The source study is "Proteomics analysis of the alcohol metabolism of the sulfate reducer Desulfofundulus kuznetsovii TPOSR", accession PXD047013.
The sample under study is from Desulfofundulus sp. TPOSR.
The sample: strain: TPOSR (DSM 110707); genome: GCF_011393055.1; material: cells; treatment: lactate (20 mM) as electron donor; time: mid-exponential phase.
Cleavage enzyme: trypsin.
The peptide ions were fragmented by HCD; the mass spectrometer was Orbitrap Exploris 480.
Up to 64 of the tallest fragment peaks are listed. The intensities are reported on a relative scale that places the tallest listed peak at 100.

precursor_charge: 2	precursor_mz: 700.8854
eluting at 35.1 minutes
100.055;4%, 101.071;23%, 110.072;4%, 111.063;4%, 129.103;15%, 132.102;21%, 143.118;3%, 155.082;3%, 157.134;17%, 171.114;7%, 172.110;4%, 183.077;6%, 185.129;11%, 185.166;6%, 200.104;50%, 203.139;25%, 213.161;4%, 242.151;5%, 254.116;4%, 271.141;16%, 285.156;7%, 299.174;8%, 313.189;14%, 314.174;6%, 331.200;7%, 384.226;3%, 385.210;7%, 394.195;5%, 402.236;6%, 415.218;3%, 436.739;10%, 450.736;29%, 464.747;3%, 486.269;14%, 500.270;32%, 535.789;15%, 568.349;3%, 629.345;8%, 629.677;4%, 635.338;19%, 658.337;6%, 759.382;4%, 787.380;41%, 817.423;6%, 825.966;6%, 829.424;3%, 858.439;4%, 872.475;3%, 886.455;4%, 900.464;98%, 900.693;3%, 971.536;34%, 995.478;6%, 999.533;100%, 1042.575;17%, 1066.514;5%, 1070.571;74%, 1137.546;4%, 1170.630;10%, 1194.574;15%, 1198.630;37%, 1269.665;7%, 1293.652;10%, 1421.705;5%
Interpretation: ALERGMELVAQAI, 0.99
Calculated monoisotopic mass: 1399.7493 Da; Precursor mass error: +4.9 ppm; Bond coverage: 9 of 12; Source protein: 2-oxoglutarate ferredoxin oxidoreductase subunit gamma (SAMN02745219_02102, A0A1M6HU81); Protein positions: 176-188
Peak identities: 101.07 imm. Q; 132.10 y1; 143.12 int(VA-CO); 157.13 a2; 171.11 int(VA); 172.11 int(AQ-CO); 185.13 b2; 185.17 int(LV-CO); 200.10 int(AQ); 203.14 y2; 213.16 int(LV); 271.14 int(AQA); 313.19 y3-H2O; 314.17 b3; 331.20 y3; 384.23 y4-H2O; 385.21 y4-NH3; 394.20 b7²⁺; 402.24 y4; 450.74 b8²⁺; 500.27 b9²⁺; 535.79 b10²⁺; 635.34 b12²⁺; 658.34 b6; 759.38 a7; 787.38 b7; 872.48 a8; 900.46 b8; 971.54 a9; 999.53 b9; 1042.58 a10; 1070.57 b10; 1170.63 a11; 1198.63 b11; 1269.67 b12
Probably mixed in: LAGGVAVIQVGAATETEMKEK [z=3] - 242.15 b3; 299.17 b4; 568.35 b7; 995.48 y8; 1066.51 y9; 1137.55 y10; 1194.57 y11; 1421.71 y13